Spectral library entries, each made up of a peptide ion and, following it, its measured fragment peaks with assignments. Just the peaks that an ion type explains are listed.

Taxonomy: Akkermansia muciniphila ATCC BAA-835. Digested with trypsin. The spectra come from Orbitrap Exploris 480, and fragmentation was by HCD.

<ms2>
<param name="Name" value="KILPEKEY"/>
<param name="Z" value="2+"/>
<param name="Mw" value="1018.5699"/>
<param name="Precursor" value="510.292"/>
<mz_values>665.314 778.398 355.198 501.290 381.187 411.246 484.239 439.218 355.270 293.113 182.081 468.280 337.259 327.274 101.107 136.075 242.186 891.478 225.159 224.176 419.753 581.365 709.462</mz_values>
<intensity_values>100 71 37 36 34 32 32 27 21 20 15 14 13 13 11 11 11 10 10 7 7 7 7</intensity_values>
<annotation>"y_5+" "y_6+" "int. PEK" "parent-H2O++" "y_6-NH3++" "b_7-NH3++" "int. PEKE" "y_3+" "b_3+" "y_2-H2O+" "y_1+" "int. LPEK" "b_3-H2O+" "a_3+" "a_1+" "Imm-Y" "b_2+" "y_7+" "b_2-NH3+" "b_2-H2O+" "b_7++" "b_5+" "b_6+"</annotation>
</ms2>
Confidence: near certain, 99%